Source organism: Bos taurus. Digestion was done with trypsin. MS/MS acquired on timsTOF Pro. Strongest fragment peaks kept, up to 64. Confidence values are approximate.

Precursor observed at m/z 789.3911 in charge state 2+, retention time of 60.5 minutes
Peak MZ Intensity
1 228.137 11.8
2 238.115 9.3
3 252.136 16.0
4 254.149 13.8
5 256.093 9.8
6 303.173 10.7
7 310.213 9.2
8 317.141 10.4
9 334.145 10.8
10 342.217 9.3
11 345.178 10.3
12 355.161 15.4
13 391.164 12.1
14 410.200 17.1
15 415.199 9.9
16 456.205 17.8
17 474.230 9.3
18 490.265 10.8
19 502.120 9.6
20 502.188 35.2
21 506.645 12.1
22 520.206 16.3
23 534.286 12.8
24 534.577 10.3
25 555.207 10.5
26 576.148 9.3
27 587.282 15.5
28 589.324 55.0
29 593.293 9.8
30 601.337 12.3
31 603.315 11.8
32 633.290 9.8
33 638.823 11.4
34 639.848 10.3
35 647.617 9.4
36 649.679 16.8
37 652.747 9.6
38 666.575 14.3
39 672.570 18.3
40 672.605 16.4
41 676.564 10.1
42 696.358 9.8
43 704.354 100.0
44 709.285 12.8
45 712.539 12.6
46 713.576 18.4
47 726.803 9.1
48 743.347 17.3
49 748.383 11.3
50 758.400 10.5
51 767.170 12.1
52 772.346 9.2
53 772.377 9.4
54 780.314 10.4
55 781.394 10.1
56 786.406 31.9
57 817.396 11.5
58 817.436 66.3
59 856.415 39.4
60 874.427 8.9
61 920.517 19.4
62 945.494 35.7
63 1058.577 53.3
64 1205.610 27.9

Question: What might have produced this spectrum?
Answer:
* EGSVM[+15.9949]LQIDVDTVR (near certain, 99%)

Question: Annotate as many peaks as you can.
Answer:
704.35: y6
817.44: y7
589.32: y5
1058.58: y9
856.42: b8-H2O
945.49: y8
502.19: b5-H2O
1205.61: y10
456.21: b5-CH4SO
520.21: b5
355.16: b4-H2O
391.16: GSVM[+15.9949] internal
603.32: y10++
490.27: y4
633.29: b6
256.09: b3-H2O
696.36: y12++
874.43: b8